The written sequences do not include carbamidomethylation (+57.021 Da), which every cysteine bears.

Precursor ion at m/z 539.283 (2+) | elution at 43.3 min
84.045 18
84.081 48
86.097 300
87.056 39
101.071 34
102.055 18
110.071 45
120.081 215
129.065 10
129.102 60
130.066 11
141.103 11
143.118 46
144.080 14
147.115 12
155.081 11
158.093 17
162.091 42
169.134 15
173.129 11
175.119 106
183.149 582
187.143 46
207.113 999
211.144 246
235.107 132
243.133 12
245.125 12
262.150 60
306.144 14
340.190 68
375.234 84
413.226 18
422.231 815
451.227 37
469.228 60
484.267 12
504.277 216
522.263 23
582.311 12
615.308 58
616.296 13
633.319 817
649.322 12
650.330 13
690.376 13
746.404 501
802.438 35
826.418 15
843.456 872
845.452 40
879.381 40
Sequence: SFPLEELSR
Confidence: 0.99
PTMs: none | Species: Amycolatopsis mediterranei | Precursor neutral mass: 1076.551 Da
Fragment annotation:
84.045 18 Imm-E-H2O
84.081 48 none
86.097 300 Imm-L/I
87.056 39 none
101.071 34 none
102.055 18 Imm-E
110.071 45 none
120.081 215 Imm-F
129.065 10 none
129.102 60 none
130.066 11 none
141.103 11 none
143.118 46 none
144.080 14 none
147.115 12 none
155.081 11 none
158.093 17 y1-NH3+
162.091 42 none
169.134 15 none
173.129 11 none
175.119 106 y1+
183.149 582 internal PL-CO
187.143 46 none
207.113 999 a2+
211.144 246 internal PL
235.107 132 b2+
243.133 12 internal LE
245.125 12 y2-NH3+
262.150 60 y2+
306.144 14 none
340.190 68 none
375.234 84 y3+
413.226 18 y7-H2O++
422.231 815 y7++
451.227 37 none
469.228 60 internal PLEE
484.267 12 none
504.277 216 y4+
522.263 23 none
582.311 12 internal PLEEL
615.308 58 y5-H2O+
616.296 13 y5-NH3+
633.319 817 y5+
649.322 12 none
650.330 13 none
690.376 13 none
746.404 501 y6+
802.438 35 none
826.418 15 none
843.456 872 y7+
845.452 40 none
879.381 40 none

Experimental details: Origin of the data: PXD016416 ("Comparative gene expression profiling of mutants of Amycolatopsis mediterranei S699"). Sample origin: Amycolatopsis mediterranei S699. Experimental condition: material: cells. The peptides come from proteins digested with trypsin. For these measurements the instrument was Q Exactive.